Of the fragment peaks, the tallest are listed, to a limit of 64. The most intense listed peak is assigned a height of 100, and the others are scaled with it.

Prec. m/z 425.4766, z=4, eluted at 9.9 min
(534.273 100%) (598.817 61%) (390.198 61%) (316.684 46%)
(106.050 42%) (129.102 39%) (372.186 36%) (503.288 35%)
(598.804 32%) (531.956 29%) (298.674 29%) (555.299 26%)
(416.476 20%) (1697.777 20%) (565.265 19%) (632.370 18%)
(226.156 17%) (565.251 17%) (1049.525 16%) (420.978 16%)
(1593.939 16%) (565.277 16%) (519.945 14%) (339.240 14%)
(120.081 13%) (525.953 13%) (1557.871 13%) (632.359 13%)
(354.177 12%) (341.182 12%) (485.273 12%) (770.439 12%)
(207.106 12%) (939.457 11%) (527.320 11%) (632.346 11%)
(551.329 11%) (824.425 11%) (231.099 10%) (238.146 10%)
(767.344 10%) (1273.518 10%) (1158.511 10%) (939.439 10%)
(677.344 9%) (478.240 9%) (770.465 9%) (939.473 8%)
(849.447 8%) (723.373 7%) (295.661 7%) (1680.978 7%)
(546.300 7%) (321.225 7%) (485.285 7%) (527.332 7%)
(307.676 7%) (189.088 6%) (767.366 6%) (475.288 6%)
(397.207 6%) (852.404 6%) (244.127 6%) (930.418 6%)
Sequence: KSSSISSFKDPKISTS
Chance of being right: 90%
Other candidates: n/a
Precursor mass error: -3.7 ppm | Explained intensity: 56% | Bonds covered: 7 of 15 | Source protein: Plastin-2 (LCP1, P13796) | Location: 534-549 | Protein's organism: Homo sapiens | Neutral mass: 1697.877 Da
Peak annotations: {"y1": 106.05, "F immonium": 120.08, "y2-H2O": 189.09, "int PK": 226.16, "int KD": 244.13, "b6++": 295.66, "y6-H2O++": 307.68, "y6++": 316.68, "int PKI": 339.24, "int KDP": 341.18, "b4-H2O": 372.19, "b4": 390.20, "precursor-H2O++++": 420.98, "a5": 475.29, "b5-H2O": 485.27, "b5": 503.29, "int PKIST": 527.32, "b15+++": 531.96, "b10++": 534.27, "y10-H2O++": 546.30, "y10++": 555.30, "y11++": 598.82, "y6": 632.36, "b7": 677.34, "b8": 824.43, "b10-H2O": 1049.53}

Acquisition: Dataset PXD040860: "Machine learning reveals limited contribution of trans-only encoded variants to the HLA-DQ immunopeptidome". Sample species: Homo sapiens. Experimental condition: run type: fraction series; strain: IHW09004; material: HLA-homozygous B lymphoblastoid cells; medium: RPMI with 15% fetal bovine serum and sodium pyruvate; extract: HLA-DQ-bound peptides (SPVL3 antibody affinity eluate); fraction: RP-HPLC fraction 17. Which protease was used? None; the peptides were measured undigested. Mass spectrometer: TripleTOF 5600.